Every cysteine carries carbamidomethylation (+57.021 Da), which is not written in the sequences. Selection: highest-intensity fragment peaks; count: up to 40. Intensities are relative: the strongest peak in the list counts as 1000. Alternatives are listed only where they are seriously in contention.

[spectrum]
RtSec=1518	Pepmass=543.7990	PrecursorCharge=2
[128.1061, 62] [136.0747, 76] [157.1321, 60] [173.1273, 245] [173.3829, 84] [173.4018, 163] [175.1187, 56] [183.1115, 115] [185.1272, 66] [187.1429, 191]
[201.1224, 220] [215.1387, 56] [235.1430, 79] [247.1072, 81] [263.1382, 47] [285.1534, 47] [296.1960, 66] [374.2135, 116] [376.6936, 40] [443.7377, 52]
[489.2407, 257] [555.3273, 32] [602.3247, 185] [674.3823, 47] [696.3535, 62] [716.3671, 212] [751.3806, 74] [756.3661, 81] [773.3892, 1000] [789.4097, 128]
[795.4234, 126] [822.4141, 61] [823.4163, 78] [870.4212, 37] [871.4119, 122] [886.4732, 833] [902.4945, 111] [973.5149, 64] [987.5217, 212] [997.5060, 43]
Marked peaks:
  175.1187 y1+ +R
  374.2135 y3+ +AQ
  489.2407 y4+ +D
  602.3247 y5+ +L
  716.3671 y6+ +N
  773.3892 y7+ +G
  886.4732 y8+ +L
  443.7377 y8++
  987.5217 y9+ +T
  201.1224 b2+ +VT
  756.3661 y7-NH3+
  183.1115 b2-H2O+
  296.1960 b3-H2O+
  696.3535 b7-NH3+
  173.1273 a2+
  187.1429 internal TL-CO
  215.1387 internal TL
  285.1534 internal LGN
Best hit: VTLGNLDAQR
Reliability: 99%
Error: +0.5 ppm
Share of listed intensity explained: 70%
Bond coverage: 8 of 9
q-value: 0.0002
Organism: Ferrimicrobium acidiphilum
Precursor neutral mass: 1085.583 Da
Residues the ladder does not order: A8-Q9

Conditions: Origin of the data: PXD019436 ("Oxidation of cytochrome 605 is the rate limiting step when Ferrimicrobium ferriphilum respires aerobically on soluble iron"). Sample from Ferrimicrobium acidiphilum DSM 19497. The sample: run type: fraction series; strain: DSM 19497; material: cells; fraction: basic reverse phase fraction 07. The protease here was trypsin. Tandem mass spectra were obtained on Orbitrap Fusion by means of HCD fragmentation.